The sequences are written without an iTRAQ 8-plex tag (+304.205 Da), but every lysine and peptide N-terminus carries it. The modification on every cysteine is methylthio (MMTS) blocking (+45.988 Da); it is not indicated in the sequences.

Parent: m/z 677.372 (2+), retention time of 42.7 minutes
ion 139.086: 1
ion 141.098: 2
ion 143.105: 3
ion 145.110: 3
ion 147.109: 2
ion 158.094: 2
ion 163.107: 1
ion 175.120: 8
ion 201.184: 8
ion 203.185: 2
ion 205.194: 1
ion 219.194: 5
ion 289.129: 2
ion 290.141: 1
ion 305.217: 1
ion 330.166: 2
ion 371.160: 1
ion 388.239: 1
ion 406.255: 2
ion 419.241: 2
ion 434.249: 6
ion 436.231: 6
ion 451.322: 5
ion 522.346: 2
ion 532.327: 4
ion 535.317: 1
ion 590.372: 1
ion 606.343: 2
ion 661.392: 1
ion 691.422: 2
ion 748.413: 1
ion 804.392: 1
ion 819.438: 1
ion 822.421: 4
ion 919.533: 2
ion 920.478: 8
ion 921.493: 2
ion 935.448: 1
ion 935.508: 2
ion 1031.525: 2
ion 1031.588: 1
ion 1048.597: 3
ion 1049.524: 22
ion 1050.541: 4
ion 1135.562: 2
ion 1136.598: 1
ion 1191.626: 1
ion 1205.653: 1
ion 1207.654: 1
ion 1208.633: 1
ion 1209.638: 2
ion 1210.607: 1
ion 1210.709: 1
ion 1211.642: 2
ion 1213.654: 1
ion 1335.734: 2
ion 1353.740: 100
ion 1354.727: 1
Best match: ETASELLMR
Estimated probability: 0.99
Other contenders: none found
Modifications: only the fixed ones; Elemental formula: C50[13C]7H100N15[15N]O19S; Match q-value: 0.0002; Protein match: Spectrin beta chain, non-erythrocytic 1 (SPTBN1, Q01082); Location: 1262-1270; Species: Homo sapiens; Residues whose order the peaks leave open: S4-E5
Annotation:
* 175.120 = y1
* 419.241 = y3
* 532.327 = y4
* 748.413 = y6
* 819.438 = y7
* 920.478 = y8
* 434.249 = b1
* 606.343 = b3
* 822.421 = b5
* 935.508 = b6
* 1048.597 = b7
* 158.094 = y1-NH3
* 289.129 = y2-NH3
* 804.392 = b5-H2O
* 406.255 = a1
* 1353.740 = parent

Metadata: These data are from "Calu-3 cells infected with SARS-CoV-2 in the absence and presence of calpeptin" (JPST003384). Sample origin: Homo sapiens. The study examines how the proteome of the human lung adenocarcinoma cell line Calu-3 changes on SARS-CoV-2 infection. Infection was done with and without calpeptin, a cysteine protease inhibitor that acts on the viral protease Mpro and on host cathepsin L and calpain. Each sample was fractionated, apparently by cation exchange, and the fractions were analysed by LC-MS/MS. Sample conditions: strain: Calu-3; material: cells. Digest: trypsin. Acquired on TripleTOF 5600.